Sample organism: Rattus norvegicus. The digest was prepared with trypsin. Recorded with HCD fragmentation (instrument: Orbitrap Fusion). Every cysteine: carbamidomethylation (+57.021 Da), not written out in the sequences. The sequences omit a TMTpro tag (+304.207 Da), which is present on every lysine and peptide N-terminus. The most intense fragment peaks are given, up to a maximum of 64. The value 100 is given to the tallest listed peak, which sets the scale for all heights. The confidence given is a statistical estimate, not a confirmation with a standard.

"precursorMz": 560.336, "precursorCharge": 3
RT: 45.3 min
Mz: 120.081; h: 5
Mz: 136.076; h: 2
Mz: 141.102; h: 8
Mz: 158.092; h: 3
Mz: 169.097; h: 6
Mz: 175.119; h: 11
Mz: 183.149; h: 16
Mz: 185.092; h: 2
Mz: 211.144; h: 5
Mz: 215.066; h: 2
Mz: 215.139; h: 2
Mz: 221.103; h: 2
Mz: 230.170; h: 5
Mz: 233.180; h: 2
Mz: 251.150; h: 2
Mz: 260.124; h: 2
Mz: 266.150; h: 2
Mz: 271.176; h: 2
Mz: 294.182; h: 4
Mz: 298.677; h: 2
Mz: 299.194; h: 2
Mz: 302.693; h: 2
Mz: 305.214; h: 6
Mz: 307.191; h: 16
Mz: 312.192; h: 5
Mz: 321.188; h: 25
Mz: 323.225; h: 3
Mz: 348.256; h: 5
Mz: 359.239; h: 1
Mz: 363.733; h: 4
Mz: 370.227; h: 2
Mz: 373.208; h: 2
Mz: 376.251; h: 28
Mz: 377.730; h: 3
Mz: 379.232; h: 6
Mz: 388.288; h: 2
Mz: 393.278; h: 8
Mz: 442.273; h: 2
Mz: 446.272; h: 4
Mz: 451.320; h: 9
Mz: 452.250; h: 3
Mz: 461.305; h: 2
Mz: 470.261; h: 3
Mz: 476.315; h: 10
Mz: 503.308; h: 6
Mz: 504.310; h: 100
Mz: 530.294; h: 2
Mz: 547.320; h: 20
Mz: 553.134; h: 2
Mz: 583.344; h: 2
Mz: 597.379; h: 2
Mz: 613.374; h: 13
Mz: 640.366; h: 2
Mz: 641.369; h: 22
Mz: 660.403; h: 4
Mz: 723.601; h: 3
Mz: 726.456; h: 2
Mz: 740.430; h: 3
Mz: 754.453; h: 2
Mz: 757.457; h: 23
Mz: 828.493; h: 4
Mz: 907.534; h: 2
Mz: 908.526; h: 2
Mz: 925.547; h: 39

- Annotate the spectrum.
    175.119 y1 +R
  359.239 y3 +AL
  446.272 y4 +S
  547.320 y5 +T
  660.403 y6 +I
  757.457 y7 +P
  379.232 y7 2+
  828.493 y8 +A
  925.547 y9 +P
  376.251 b1 +A
  504.310 b2 +Q
  641.369 b3 +H
  321.188 b3 2+
  754.453 b4 +L
  377.730 b4 2+
  158.092 y1-NH3
  271.176 y2-NH3
  530.294 y5-NH3
  740.430 y7-NH3
  370.227 y7-H2O 2+
  907.534 y9-H2O
  908.526 y9-NH3
  348.256 a1
  476.315 a2
  613.374 a3
  726.456 a4
  141.102 int PA-CO
  169.097 int PA
  183.149 int LP-CO
  211.144 int LP
  215.139 int IT
  251.150 int HL
  260.124 int TSA
  266.150 int PAP
  294.182 int PIT-H2O
  312.192 int PIT
  373.208 int ITSA
  470.261 int PITSA
  583.344 int PITSAL
  305.214 cleaved tag

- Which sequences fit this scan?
  AQHLPAPITSALR
Estimated confidence: 0.99
Not ruled out: none in contention

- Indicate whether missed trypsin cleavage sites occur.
  Zero missed sites.

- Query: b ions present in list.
  b1, b2, b3 and b4.

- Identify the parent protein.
  Alpha-tubulin N-acetyltransferase 1 (Atat1, Q6MG11), residues 57 to 69 (shared; other genes: 1).

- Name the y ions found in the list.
  y1, y3, y4, y5, y6, y7, y8 and y9.